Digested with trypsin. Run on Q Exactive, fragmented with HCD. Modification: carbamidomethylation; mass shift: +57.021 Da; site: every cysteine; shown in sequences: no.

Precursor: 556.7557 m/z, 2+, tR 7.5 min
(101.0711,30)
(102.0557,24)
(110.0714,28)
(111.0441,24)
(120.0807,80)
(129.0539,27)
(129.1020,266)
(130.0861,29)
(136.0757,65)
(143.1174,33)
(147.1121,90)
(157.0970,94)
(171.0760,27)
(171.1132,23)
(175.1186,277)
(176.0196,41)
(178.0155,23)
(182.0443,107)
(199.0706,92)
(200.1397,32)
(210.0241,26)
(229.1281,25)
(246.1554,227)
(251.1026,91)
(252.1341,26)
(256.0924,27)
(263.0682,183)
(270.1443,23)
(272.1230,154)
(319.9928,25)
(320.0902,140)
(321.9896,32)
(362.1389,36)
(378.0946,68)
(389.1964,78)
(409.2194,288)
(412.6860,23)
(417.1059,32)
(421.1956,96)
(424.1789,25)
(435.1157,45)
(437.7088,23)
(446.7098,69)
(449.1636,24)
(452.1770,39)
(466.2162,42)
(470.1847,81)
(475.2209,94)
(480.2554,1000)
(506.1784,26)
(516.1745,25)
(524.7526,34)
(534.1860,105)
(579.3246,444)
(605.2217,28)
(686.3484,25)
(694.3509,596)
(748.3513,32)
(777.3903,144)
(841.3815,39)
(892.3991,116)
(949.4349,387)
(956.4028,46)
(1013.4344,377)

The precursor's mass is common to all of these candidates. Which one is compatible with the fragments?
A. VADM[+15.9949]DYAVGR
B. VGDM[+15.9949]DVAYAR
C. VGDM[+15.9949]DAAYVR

B; VGDM[+15.9949]DVAYAR.

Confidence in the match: 0.99
Peak assignments: 129.10 a2; 136.08 imm(Y); 143.12 VA-CO internal; 157.10 b2; 171.11 VA internal; 175.12 y1; 229.13 y2-NH3; 246.16 y2; 263.07 DM[+15.9949] internal; 272.12 b3; 320.09 GDM[+15.9949] internal; 362.14 M[+15.9949]DV internal; 378.09 DM[+15.9949]D internal; 389.20 y7-CH4SO++; 409.22 y3; 412.69 y7-NH3++; 421.20 y7++; 435.12 GDM[+15.9949]D internal; 470.18 b5-CH4SO; 480.26 y4; 516.17 b5-H2O; 524.75 p-CH4SO++; 534.19 b5; 579.32 y5; 694.35 y6; 777.39 y7-CH4SO; 841.38 y7; 949.43 y9-CH4SO; 956.40 y8; 1013.43 y9